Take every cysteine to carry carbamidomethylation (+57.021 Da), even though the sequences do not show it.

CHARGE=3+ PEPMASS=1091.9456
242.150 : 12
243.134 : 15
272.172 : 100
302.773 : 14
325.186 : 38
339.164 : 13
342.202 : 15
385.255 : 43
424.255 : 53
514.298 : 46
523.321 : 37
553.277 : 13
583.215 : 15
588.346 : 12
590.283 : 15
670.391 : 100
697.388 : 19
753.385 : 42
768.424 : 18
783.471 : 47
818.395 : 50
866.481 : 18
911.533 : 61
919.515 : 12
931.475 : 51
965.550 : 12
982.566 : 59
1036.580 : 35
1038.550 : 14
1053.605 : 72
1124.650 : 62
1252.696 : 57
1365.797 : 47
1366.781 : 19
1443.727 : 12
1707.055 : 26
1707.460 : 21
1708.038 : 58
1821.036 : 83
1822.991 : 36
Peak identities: 272.17 -> y2, 385.26 -> y3, 514.30 -> y4, 670.39 -> y6, 783.47 -> y7, 911.53 -> y8, 982.57 -> y9, 1053.61 -> y10, 1124.65 -> y11, 1252.70 -> y12, 1365.80 -> y13, 1821.04 -> y18, 243.13 -> b2, 342.20 -> b3, 588.35 -> b5, 818.40 -> b7, 931.48 -> b8, 965.55 -> y9-NH3, 1036.58 -> y10-NH3, 242.15 -> internal LQ, 325.19 -> internal PVQ, 424.26 -> internal PVQV, 523.32 -> internal PVQVV
Putative peptide: IEVFVDDIPVQVVPGTTVLQAAAQIGVEIPR
Conf.: very high, 99%
Formula: C149H245N37O45
Calculated monoisotopic mass: 3272.8020 Da
Intensity explained: 75%
Bond coverage: 17 of 30
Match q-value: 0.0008
Residues whose order the peaks leave open: I1-E2, F4-V5, P9-V13, P14-V18, G26-V27, P30-R31

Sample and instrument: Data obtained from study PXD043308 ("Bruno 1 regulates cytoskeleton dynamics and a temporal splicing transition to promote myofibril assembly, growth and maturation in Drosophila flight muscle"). Derived from Drosophila melanogaster. Sample details: material: flight muscle. Cleaved with trypsin. MS instrument: Q Exactive HF | fragmentation: HCD.